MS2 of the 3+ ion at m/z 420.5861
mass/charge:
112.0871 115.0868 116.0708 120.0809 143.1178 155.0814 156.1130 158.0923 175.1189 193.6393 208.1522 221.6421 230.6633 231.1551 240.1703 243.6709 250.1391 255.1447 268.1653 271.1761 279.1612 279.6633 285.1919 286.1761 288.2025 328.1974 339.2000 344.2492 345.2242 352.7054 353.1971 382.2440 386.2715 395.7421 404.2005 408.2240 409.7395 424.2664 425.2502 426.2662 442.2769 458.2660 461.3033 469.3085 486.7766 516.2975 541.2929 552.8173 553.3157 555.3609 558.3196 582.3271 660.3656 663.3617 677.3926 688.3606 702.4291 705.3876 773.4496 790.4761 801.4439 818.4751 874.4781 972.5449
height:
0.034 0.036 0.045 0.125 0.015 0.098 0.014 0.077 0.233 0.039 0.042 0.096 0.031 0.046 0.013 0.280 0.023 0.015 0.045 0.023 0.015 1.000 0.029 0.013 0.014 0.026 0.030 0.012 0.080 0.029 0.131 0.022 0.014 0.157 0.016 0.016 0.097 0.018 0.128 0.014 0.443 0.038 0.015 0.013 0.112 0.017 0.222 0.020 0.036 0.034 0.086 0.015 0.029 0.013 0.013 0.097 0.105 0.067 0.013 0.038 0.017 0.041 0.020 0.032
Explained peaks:
175.12: y1+ +R
288.20: y2+ +L
345.22: y3+ +G
442.28: y4+ +P
221.64: y4++
555.36: y5+ +I
702.43: y6+ +F
874.48: y8+ +GD
386.27: b1+ +(tmt)-R
193.64: b1++
558.32: b3+ +GD
279.66: b3++
705.39: b4+ +F
353.20: b4++
818.48: b5+ +I
409.74: b5++
458.27: b6++ +P
972.54: b7+ +G
486.78: b7++
158.09: y1-NH3+
271.18: y2-NH3+
328.20: y3-NH3+
424.27: y4-H2O+
425.25: y4-NH3+
426.27: b2-NH3+
541.29: b3-NH3+
688.36: b4-NH3+
801.44: b5-NH3+
677.39: a4+
790.48: a5+
155.08: int(PG)
268.17: int(IPG)
112.09: immonium R-NH3
120.08: immonium F
Rank 1: (tmt)-RGDFIPGLR (prob. 99%)
Formula: C54[13C]4H95N16[15N]O14; Calculated mass: 1258.7349 Da; Explained intensity: 77%; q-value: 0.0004

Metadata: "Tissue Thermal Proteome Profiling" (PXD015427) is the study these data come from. Source organism: Rattus norvegicus. Peptides were generated by digestion with trypsin. How were the spectra acquired? On Q Exactive, using HCD.